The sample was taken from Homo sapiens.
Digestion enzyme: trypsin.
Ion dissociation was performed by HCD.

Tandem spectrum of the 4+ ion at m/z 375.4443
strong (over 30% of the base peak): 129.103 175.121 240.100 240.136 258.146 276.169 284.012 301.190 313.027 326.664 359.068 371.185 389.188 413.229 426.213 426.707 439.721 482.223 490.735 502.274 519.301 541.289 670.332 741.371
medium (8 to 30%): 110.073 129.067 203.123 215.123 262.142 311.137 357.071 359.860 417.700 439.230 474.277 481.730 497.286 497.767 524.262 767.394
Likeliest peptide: KEMIQQAEQHTR
Reliability: 99%
PTMs: none
Elemental formula: C61H103N21O21S
Calculated mass: 1497.7358 Da
Share of listed intensity explained: 61%
Backbone bonds with an ion: 9 of 11
Organism: Homo sapiens
Precursor neutral mass: 1497.748 Da
Stretches of unproven order: K1-E2
What each peak is: 110.073 -> H immonium | 175.121 -> y1 | 240.136 -> b2-H2O | 258.146 -> b2 | 262.142 -> y4-H2O^2 | 276.169 -> y2 | 326.664 -> y5-H2O^2 | 371.185 -> y6^2 | 389.188 -> b3 | 413.229 -> y3 | 426.213 -> y7-H2O^2 | 426.707 -> y7-NH3^2 | 474.277 -> a4 | 490.735 -> y8-NH3^2 | 502.274 -> b4 | 524.262 -> y4-NH3 | 541.289 -> y4 | 670.332 -> y5 | 741.371 -> y6